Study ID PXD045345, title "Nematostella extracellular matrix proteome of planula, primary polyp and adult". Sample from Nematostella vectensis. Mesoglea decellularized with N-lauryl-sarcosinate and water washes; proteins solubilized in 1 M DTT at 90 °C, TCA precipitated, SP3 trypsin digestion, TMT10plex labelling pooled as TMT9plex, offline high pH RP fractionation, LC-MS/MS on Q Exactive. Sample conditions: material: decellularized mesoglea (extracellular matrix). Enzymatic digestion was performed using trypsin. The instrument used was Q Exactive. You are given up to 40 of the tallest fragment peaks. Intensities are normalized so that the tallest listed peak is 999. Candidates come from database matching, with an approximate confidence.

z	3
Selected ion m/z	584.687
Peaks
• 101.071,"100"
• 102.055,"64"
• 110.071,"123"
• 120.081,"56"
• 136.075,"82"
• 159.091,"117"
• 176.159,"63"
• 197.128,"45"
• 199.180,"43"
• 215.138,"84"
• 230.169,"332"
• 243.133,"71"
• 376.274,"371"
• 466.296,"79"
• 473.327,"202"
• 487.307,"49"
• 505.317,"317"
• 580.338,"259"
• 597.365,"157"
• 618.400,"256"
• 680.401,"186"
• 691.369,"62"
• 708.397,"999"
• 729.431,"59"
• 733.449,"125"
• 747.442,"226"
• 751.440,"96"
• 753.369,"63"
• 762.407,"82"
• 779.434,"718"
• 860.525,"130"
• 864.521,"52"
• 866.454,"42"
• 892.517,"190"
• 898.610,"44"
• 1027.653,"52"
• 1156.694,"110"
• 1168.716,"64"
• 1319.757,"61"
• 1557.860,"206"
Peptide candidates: {"(tmt)-HVNQALIELEK(tmt)": "99%"}
Chemical formula: C73[13C]8H136N18[15N]2O22
Intensity explained: 76%
Bond coverage: 9 of 10
Species: Nematostella vectensis
Observed mass: 1751.039 Da
Marked peaks: 101.071 [immonium Q]; 102.055 [immonium E]; 110.071 [immonium H]; 215.138 [int. IE-CO]; 230.169 [tag ion]; 243.133 [int. IE]; 376.274 [y1]; 466.296 [b2]; 487.307 [y6^2]; 505.317 [y2]; 580.338 [b3]; 618.400 [y3]; 680.401 [a4]; 691.369 [b4-NH3]; 708.397 [b4]; 729.431 [y4-H2O]; 747.442 [y4]; 751.440 [a5]; 762.407 [b5-NH3]; 779.434 [b5]; 860.525 [y5]; 864.521 [a6]; 892.517 [b6]